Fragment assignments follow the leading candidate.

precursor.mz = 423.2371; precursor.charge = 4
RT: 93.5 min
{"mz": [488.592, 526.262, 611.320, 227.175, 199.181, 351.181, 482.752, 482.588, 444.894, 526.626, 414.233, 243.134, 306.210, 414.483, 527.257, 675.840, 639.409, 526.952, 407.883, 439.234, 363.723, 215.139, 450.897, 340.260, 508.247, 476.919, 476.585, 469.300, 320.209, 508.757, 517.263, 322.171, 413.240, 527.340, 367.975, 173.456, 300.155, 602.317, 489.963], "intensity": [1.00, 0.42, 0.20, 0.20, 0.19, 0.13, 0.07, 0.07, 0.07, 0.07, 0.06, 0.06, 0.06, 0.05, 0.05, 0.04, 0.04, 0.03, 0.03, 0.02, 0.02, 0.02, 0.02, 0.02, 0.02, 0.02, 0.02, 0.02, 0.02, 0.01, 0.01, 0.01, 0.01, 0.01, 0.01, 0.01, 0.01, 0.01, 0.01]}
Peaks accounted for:
- 439.234: y7++
- 482.752: y8++ +S
- 322.171: y8+++
- 526.262: y9++ +S
- 351.181: y9+++
- 611.320: y11++ +GI
- 407.883: y11+++
- 675.840: y12++ +E
- 450.897: y12+++
- 488.592: y13+++ +L
- 227.175: b2 +LL
- 340.260: b3 +L
- 469.300: b4 +E
- 639.409: b6 +GI
- 517.263: y9-H2O++
- 602.317: y11-H2O++
- 199.181: a2
- 215.139: LE-CO internal
- 243.134: LE internal
- 300.155: LEG internal
- 413.240: LLEG internal
ID: LLLEGISSTHVN(deam)HLR
Match confidence: 80%

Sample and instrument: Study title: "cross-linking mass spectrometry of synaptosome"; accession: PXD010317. Species of origin: Mus musculus. Synaptosomes/microsomes isolated by sucrose-gradient centrifugation, cross-linked with 1 mM DSSO, reduced, alkylated, Lys-C/trypsin digested, SCX fractionated; C18 reversed-phase LC on Orbitrap with CID-MS2-MS3-ETD-MS2 acquisition. Sample conditions: run type: fraction series; strain: C57BL/6; material: hippocampus; extract: synaptosome fraction; treatment: DSSO cross-linking; fraction: SCX fraction 19. Digested with trypsin. The peptide ions were fragmented by CID; the mass spectrometer was LTQ Orbitrap Elite.